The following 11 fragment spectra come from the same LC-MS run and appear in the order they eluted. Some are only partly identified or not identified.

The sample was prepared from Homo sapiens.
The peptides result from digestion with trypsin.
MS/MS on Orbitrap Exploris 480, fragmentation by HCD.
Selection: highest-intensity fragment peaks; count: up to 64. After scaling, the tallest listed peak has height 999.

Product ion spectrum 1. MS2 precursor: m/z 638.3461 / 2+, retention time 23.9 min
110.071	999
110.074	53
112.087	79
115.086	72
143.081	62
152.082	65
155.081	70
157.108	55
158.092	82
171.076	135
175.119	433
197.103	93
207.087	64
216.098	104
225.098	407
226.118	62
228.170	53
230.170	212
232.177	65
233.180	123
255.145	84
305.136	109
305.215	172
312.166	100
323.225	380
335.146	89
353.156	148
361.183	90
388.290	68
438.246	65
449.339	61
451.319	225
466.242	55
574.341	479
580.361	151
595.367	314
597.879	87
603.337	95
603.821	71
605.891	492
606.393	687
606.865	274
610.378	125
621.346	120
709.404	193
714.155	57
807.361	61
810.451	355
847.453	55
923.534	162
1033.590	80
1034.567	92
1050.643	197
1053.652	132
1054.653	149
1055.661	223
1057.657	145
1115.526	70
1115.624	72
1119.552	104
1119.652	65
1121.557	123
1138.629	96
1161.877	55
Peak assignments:
110.07,imm H
197.10,a2
207.09,b2-H2O
225.10,b2
305.22,cleaved tag
335.15,b3-H2O
353.16,b3
438.25,a4
451.32,y1
466.24,b4
580.36,y2
709.40,y3
807.36,b7-H2O
810.45,y4
923.53,y5
1033.59,y6-H2O
1034.57,y6-NH3
1138.63,y7
Peptide: HSQLTEEK(tmtpro), high, 99%
Share of listed intensity explained: 34% | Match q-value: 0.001 | Species: Homo sapiens | Measured neutral mass: 1274.678 Da | Residues the ladder does not order: none

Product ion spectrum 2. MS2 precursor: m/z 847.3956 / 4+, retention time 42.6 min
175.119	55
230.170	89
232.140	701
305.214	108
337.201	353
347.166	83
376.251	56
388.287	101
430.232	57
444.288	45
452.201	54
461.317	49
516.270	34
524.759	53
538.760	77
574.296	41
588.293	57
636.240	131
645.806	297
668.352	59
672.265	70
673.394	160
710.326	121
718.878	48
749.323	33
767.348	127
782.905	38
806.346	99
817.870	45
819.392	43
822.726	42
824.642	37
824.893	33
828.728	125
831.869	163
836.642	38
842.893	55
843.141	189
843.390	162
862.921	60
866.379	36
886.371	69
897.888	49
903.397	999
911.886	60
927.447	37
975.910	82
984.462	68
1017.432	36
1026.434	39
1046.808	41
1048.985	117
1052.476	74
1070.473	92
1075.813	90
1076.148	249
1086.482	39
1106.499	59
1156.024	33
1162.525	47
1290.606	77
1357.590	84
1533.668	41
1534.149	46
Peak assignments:
175.12,y1
232.14,y2
305.21,cleaved tag
337.20,b3++
347.17,y3
430.23,b5++
452.20,y8++
461.32,b1
538.76,b7++
588.29,b8++
636.24,y5
645.81,b9++
668.35,y9++
672.27,internal-PGIC(cam)EN(deam)
673.39,b3
710.33,b10++
718.88,y10++
749.32,y6
767.35,b11++
782.91,y11++
806.35,y7
828.73,b16+++
831.87,b12++
842.89,precursor-H2O++++
843.14,precursor-NH3++++
843.39,precursor-NH3++++ isotope
862.92,y12++
886.37,y8-NH3
903.40,y8
911.89,b13++
927.45,y13++
975.91,b14++
984.46,y14++
1017.43,b15-H2O++
1026.43,b15++
1048.99,y15++
1052.48,b22+++
1106.50,y16++
1156.02,y17++
1290.61,b9
1357.59,y21++
Peptide: (tmtpro)-RPDGEGC(cam)VDENEC(cam)QTK(tmtpro)PGIC(cam)EN(deam)GR, high, 99%
Share of listed intensity explained: 79% | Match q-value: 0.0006 | Species: Homo sapiens | Measured neutral mass: 3385.553 Da | Residues the ladder does not order: P2-D3, G4-E5, G6-C7, C20-E21

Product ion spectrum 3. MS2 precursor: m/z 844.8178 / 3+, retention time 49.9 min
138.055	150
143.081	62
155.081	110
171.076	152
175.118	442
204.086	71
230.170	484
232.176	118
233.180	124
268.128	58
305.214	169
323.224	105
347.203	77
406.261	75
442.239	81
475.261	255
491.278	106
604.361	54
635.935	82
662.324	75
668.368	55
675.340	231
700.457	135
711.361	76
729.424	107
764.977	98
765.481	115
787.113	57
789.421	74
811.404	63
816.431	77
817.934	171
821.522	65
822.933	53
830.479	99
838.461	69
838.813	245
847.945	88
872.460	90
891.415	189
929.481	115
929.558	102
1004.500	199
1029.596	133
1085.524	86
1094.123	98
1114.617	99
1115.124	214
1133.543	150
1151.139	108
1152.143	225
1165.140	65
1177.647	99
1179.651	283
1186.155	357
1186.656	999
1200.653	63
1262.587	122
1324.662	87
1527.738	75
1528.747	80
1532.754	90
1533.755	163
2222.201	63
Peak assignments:
175.12,y1
305.21,cleaved tag
347.20,y3
406.26,b1
475.26,y4
635.94,b3++
675.34,y6
700.46,b4++
764.98,b5++
765.48,b5++ isotope
821.52,b6++
838.81,precursor-H2O+++
847.95,y12++
891.42,y8
929.56,b8++
1004.50,y9
1029.60,b10++
1133.54,y10
1262.59,y11
Peptide: (tmtpro)-TK(tmtpro)K(tmtpro)Q(deam)ELSEAEQATR, high, 99%
Share of listed intensity explained: 33% | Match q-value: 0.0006 | Species: Homo sapiens | Measured neutral mass: 2531.432 Da | Residues the ladder does not order: S7-E8, A9-E10, A12-T13

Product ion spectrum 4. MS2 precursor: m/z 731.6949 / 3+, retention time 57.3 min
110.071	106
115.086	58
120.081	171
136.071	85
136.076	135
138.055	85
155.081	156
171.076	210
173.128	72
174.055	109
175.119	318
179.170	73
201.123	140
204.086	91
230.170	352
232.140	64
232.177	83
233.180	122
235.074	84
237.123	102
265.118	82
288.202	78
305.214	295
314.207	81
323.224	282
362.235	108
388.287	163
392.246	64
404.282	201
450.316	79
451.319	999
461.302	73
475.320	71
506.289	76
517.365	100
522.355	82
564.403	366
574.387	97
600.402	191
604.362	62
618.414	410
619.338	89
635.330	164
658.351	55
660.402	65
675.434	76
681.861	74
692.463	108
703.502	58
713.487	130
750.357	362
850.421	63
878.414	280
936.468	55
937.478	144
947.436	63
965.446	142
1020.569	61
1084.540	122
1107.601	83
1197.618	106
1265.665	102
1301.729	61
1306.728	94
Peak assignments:
305.21,cleaved tag
392.25,b1
451.32,y1
506.29,b2
564.40,y2
635.33,b3
675.43,y3-NH3
692.46,y3
750.36,b4
850.42,a5
878.41,b5
947.44,b6-H2O
965.45,b6
Peptide: (tmtpro)-SNEDQSM(ox)GNW(diox)QIK(tmtpro), fairly high, 85%
Share of listed intensity explained: 33% | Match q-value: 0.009 | Species: Homo sapiens | Measured neutral mass: 2192.063 Da | Residues the ladder does not order: M7-W10

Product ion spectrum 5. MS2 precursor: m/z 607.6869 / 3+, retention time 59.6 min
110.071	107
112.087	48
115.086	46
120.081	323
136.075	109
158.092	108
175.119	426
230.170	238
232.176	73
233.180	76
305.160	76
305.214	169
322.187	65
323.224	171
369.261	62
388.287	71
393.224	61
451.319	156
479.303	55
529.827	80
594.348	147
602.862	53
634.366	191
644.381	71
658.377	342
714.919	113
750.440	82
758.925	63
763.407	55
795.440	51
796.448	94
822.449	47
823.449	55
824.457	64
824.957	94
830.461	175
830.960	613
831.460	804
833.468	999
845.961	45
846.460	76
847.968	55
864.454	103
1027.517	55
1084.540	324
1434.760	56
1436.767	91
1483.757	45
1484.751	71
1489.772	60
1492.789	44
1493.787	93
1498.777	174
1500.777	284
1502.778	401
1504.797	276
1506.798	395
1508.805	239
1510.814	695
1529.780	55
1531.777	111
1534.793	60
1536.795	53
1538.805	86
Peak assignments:
112.09,imm R-NH3
120.08,imm F
136.08,imm Y
158.09,y1-NH3
175.12,y1
305.16,y2-NH3
305.21,cleaved tag
322.19,y2
369.26,b1++
393.22,y3
479.30,b3++
529.83,b4++
594.35,b5++
634.37,y5
658.38,b6++
714.92,b7++
750.44,b8++
763.41,y6
864.45,y7
1027.52,y8
1084.54,y9
Peptide: (tmtpro)-K(tmtpro)GYTQ(deam)QLAFR, high, 99%
Share of listed intensity explained: 28% | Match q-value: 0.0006 | Measured neutral mass: 1820.039 Da | Residues the ladder does not order: none

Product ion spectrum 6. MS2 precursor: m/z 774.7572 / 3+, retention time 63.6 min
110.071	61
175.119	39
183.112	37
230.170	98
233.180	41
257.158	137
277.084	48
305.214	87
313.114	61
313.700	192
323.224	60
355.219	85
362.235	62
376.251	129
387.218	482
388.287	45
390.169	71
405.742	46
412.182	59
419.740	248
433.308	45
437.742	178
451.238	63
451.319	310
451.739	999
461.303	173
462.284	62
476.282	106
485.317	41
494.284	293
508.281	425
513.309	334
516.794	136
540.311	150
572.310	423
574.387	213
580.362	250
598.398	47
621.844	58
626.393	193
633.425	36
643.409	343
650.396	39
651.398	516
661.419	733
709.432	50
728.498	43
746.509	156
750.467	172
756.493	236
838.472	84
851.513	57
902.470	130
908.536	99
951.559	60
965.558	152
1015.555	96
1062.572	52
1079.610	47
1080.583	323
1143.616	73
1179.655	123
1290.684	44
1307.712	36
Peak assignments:
110.07,imm H
257.16,b2++
277.08,internal-M(ox)E
305.21,cleaved tag
313.70,b3++
376.25,b1
387.22,b4++
390.17,internal-LM(ox)E
433.31,y1-H2O
451.32,y1
451.74,b5++
485.32,a2
508.28,b6++
513.31,b2
572.31,b7++
580.36,y2
598.40,a3
621.84,b8++
626.39,b3
651.40,y3
709.43,b4-CH4SO
750.47,y4
838.47,b5-CH4SO
851.51,y5
902.47,b5
908.54,y6
951.56,b6-CH4SO
965.56,y7
1015.56,b6
1062.57,y8-H2O
1079.61,b7-CH4SO
1080.58,y8
1143.62,b7
1179.66,y9
1290.68,y10-NH3
1307.71,y10
Peptide: (tmtpro)-AHLM(ox)EIQVN(deam)GGTVAEK(tmtpro), high, 99%
Share of listed intensity explained: 63% | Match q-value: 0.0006 | Species: Homo sapiens | Measured neutral mass: 2321.250 Da | Residues the ladder does not order: none

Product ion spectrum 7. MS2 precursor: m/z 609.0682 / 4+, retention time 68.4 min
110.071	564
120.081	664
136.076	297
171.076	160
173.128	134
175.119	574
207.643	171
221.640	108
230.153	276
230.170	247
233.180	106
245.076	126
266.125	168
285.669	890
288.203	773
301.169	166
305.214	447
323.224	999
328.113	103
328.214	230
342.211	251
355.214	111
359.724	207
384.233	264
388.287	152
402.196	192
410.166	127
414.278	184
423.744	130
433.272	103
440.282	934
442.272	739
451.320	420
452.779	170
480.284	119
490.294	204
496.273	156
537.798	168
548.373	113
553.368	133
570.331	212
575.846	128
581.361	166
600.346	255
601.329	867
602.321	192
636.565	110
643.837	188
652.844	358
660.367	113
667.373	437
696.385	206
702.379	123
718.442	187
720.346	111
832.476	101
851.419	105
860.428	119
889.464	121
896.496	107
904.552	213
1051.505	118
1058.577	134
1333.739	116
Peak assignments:
110.07,imm H
136.08,imm Y
175.12,y1
221.64,b1++
245.08,internal-DE
285.67,b2++
288.20,y2
301.17,y5++
305.21,cleaved tag
342.21,b3++
402.20,internal-TVNS
414.28,a1
423.74,b4++
442.27,b1
480.28,b5++
537.80,b6++
570.33,b2
601.33,y5
602.32,b7++
643.84,b8-H2O++
652.84,b8++
702.38,b9++
851.42,b12-H2O++
860.43,b12++
Peptide: (tmtpro)-HQLYIDETVNSN(deam)IPTN(deam)LR, low, 60%; or (tmtpro)-HQLYIDETVN(deam)SNIPTN(deam)LR, very low, 35%
Species: Homo sapiens | Measured neutral mass: 2432.244 Da

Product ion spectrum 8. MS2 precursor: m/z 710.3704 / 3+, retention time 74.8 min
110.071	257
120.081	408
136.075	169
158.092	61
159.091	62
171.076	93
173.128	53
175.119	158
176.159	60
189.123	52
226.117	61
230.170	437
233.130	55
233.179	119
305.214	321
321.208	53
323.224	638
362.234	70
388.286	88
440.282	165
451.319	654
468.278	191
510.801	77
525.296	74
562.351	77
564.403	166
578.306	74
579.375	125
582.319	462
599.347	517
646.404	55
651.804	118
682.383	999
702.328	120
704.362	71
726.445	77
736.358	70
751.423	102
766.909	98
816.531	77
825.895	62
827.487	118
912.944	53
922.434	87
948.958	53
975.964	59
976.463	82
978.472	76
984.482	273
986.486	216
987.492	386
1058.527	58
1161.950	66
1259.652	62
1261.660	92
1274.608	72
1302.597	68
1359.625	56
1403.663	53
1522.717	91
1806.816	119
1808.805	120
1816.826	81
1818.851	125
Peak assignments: no ion series assigned
Peptide: no peptide assigned
Measured neutral mass: 2128.089 Da

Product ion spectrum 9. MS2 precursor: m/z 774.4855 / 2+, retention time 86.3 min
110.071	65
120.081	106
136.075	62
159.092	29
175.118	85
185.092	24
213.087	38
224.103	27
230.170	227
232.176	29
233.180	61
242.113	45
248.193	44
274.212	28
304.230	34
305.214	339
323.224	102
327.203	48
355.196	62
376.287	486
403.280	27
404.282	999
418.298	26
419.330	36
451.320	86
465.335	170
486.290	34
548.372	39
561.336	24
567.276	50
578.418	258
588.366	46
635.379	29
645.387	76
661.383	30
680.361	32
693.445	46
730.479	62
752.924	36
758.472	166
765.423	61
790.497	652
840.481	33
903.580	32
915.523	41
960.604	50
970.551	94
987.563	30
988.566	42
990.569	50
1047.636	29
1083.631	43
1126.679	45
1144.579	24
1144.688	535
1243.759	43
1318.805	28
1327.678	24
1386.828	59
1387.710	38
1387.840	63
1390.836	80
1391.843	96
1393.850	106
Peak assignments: no ion series assigned
Peptide: no reliable match
Measured neutral mass: 1546.956 Da

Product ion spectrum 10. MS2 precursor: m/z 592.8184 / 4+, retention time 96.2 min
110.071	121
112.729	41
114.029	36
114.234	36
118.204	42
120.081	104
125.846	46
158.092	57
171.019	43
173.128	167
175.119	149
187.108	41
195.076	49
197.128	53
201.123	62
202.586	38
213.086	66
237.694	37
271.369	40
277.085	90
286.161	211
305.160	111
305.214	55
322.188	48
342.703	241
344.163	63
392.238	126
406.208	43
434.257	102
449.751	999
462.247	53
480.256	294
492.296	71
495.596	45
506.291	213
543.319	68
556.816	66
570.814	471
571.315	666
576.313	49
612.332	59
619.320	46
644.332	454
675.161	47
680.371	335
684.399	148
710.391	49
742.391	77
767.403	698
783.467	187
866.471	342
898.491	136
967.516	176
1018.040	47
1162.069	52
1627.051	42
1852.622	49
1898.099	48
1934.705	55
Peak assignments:
110.07,imm H
120.08,imm F
158.09,y1-NH3
173.13,internal-TV-CO
175.12,y1
187.11,internal-VS
201.12,internal-TV
277.09,internal-EM(ox)
286.16,b2++
305.16,y2-NH3
305.21,cleaved tag
322.19,y2
342.70,b3++
392.24,b4++
406.21,y3-NH3
434.26,b1
449.75,b5++
462.25,y4-H2O
480.26,y4
506.29,b6++
543.32,a2
570.81,b7++
571.32,b2
576.31,y5-NH3
644.33,b8++
680.37,y6
684.40,b3
742.39,b10-H2O++
767.40,y7
783.47,b4
866.47,y8
898.49,b5
967.52,y9
Peptide: (tmtpro)-EHIVDLEM(ox)LTVSSIGTFR picked at isotope +1, high, 99%
Share of listed intensity explained: 85% | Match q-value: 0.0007 | Species: Homo sapiens | Measured neutral mass: 2367.244 Da (M+1 peak) | Residues the ladder does not order: S13-I14, G15-T16

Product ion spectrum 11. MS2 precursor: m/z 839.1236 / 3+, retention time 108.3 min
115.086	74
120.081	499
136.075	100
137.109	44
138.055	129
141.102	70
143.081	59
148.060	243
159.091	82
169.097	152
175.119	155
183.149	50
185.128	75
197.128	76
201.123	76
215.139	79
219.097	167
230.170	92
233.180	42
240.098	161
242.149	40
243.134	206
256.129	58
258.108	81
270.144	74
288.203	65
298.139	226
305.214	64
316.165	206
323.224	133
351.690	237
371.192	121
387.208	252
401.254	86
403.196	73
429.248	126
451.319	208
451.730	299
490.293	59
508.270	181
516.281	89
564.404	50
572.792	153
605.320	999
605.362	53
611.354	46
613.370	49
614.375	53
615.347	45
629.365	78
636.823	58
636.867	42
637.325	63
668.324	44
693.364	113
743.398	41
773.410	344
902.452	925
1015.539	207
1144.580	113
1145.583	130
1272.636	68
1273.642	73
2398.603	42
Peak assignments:
120.08,imm F
148.06,y1
219.10,y2
256.13,internal-SPA
298.14,internal-PAE
305.21,cleaved tag
316.17,internal-PAF
371.19,internal-LEQ
403.20,internal-SPAF
429.25,internal-PAFI
490.29,b2
605.32,b3
613.37,internal-PAFILA
668.32,internal-PAELEQ
773.41,b5
902.45,b6
1015.54,b7
1144.58,b8
1145.58,b8 isotope
1272.64,b9
1273.64,b9 isotope
Peptide: (tmtpro)-NADPAELEQIVLSPAFILAAE, fairly high, 90%
Share of listed intensity explained: 53% | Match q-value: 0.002 | Species: Homo sapiens | Measured neutral mass: 2514.349 Da | Termini: one end was not made by the enzyme | Residues the ladder does not order: N1-A2, P4-A5, I10-A19